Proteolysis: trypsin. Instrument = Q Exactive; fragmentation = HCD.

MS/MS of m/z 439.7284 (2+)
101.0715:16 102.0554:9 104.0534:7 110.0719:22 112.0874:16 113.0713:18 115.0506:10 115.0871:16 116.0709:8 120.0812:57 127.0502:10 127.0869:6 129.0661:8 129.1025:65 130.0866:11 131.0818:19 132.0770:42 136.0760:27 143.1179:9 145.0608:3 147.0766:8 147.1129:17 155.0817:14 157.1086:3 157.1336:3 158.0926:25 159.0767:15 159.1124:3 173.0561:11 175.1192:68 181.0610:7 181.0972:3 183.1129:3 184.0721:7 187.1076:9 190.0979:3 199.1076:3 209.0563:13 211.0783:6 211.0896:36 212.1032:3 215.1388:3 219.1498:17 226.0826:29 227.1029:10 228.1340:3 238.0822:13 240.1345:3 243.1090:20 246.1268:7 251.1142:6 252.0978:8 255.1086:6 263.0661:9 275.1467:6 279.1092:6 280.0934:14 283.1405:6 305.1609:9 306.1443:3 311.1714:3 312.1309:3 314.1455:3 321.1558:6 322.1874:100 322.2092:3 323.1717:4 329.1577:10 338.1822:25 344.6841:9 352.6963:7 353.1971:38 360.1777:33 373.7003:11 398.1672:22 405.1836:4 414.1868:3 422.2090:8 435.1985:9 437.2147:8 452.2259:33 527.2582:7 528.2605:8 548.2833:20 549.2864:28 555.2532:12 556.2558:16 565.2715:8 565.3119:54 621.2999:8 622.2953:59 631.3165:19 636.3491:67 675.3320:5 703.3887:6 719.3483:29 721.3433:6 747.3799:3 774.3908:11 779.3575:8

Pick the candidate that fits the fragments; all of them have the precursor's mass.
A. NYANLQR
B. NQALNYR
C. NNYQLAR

Answer: B (NQALNYR). Series b and y, matched ions: 1 for A, 7 for B and 1 for C.

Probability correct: 0.99
Fragment ions:
| m/z | ion |
|---|---|
| 175.1192 | y1 |
| 636.3491 | y5 |
| 565.3119 | y4 |
| 452.2259 | y3 |
| 226.0826 | b2-NH3 |
| 136.0760 | imm. Y |
| 158.0926 | y1-NH3 |
| 338.1822 | y2 |
| 548.2833 | y4-NH3 |
| 243.1090 | b2 |
| 112.0874 | imm. R-NH3 |
| 101.0715 | imm. Q |
| 435.1985 | y3-NH3 |
| 321.1558 | y2-NH3 |
| 314.1455 | b3 |
| 747.3799 | y6-NH3 |
| 157.1086 | y1-H2O |